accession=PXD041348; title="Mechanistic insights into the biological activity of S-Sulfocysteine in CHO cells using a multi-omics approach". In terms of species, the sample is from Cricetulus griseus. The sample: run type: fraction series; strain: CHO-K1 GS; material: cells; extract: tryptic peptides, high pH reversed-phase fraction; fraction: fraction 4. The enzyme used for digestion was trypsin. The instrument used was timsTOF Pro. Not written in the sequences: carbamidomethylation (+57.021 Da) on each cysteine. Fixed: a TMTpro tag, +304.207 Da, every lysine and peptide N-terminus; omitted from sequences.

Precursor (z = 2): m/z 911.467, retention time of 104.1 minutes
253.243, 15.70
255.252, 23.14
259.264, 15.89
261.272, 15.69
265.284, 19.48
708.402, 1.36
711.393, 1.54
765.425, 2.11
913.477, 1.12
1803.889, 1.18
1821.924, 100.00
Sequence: FSATWCGPCK
Probability correct: 0.90
Mods: only the fixed ones
Calculated mass: 1820.9199 Da
Cleavages seen: 3 of 9
Measured neutral mass: 1820.919 Da
Termini: one end was not made by the enzyme
Residues the ladder does not order: F1-T4, W5-C6, P8-K10
Peak labels:
253.243, 15.70 unknown
255.252, 23.14 unknown
259.264, 15.89 unknown
261.272, 15.69 unknown
265.284, 19.48 unknown
708.402, 1.36 y(3)+
711.393, 1.54 b(4)+
765.425, 2.11 y(4)+
913.477, 1.12 unknown
1803.889, 1.18 unknown
1821.924, 100.00 p+